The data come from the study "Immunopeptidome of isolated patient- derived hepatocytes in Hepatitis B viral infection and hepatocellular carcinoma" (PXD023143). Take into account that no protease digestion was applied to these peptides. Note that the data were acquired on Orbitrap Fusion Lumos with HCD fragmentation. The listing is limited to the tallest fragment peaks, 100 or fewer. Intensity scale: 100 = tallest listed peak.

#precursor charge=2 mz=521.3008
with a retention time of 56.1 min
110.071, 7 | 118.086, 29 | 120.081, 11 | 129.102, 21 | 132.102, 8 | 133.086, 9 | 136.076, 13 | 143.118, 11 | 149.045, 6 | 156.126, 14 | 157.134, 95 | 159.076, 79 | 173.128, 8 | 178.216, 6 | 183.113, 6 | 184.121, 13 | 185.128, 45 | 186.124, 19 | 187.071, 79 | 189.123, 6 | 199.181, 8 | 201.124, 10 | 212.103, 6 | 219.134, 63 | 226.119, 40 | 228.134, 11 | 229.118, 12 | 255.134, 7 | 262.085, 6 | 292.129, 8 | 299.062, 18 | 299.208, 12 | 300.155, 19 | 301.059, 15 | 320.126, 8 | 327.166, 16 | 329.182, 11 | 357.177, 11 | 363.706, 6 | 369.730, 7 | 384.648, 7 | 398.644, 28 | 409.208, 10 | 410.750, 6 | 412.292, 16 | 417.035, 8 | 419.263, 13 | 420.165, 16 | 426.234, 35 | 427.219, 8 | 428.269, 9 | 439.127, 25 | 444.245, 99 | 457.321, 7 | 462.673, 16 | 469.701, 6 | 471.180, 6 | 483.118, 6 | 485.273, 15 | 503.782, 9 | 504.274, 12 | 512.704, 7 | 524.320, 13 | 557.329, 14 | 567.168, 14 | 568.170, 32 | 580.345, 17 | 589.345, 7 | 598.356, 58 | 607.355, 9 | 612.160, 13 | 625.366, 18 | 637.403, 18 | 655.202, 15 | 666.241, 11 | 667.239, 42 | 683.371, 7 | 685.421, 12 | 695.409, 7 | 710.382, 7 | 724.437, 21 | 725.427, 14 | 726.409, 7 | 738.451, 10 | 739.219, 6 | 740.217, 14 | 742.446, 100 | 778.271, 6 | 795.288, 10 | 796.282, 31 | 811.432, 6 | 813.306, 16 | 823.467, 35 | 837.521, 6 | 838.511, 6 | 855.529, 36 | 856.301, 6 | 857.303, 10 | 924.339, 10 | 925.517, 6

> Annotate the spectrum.
ion	m/z
y1 +V	118.086
y2 +T	219.134
y4 +PQ	444.245
y5 +I	557.329
y6 +K	685.421
y7 +G	742.446
y8 +L	855.529
y8++	428.269
b2 +DA	187.071
b3 +L	300.155
b4 +G	357.177
b5 +K	485.273
b6 +I	598.356
b7 +P	695.409
b8 +Q	823.467
y2-H2O	201.124
y3-H2O	329.182
y4-H2O	426.234
y4-NH3	427.219
y7-H2O	724.437
y8-H2O	837.521
y8-H2O++	419.263
b6-H2O	580.345
a2	159.076
int(AL-CO)	157.134
int(AL)	185.128
int(GK)	186.124
int(PQ)	226.119
int(LGK)	299.208
int(PQT)	327.166
int(LGKI)	412.292

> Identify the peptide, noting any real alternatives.
DALGKIPQTV
Est. probability: 0.99

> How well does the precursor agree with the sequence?
The calculated value is m/z 521.3006, and the resulting error is +0.4 ppm.